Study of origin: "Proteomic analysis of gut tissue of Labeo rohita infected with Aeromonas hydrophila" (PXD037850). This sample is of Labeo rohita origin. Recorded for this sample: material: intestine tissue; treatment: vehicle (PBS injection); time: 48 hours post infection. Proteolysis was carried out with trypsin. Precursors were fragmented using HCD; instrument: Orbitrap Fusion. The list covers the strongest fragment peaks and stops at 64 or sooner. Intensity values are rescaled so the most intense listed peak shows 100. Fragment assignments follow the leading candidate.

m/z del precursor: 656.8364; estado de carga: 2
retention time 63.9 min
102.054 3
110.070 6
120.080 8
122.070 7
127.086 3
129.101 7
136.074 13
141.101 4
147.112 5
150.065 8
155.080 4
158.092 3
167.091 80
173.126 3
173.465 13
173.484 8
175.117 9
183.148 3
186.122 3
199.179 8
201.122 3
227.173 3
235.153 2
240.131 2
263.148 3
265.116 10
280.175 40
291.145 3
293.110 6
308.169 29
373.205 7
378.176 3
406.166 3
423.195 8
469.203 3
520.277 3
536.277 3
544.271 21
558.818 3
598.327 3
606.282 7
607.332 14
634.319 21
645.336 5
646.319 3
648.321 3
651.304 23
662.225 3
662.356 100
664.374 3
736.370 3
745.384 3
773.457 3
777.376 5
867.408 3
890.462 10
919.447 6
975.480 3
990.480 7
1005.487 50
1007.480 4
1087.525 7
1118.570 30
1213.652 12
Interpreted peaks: 175.117 y1 +R, 662.356 y5, 777.376 y6 +D, 890.462 y7 +L, 1005.487 y8 +D, 1118.570 y9 +L, 308.169 b2 +H(cam)L, 423.195 b3 +D, 536.277 b4 +L, 651.304 b5 +D, 975.480 b8 +PNL, 158.092 y1-NH3, 645.336 y5-NH3, 167.091 a1, 280.175 a2, 648.321 p-NH3++, 110.070 Imm-H, 136.074 Imm-Y
First choice: H(cam)LDLDPNLYR
Posterior probability: 0.55
Next best: (cam)-HLDLDPNLYR (0.35)
Localization is not certain.
Measured neutral mass: 1311.658 Da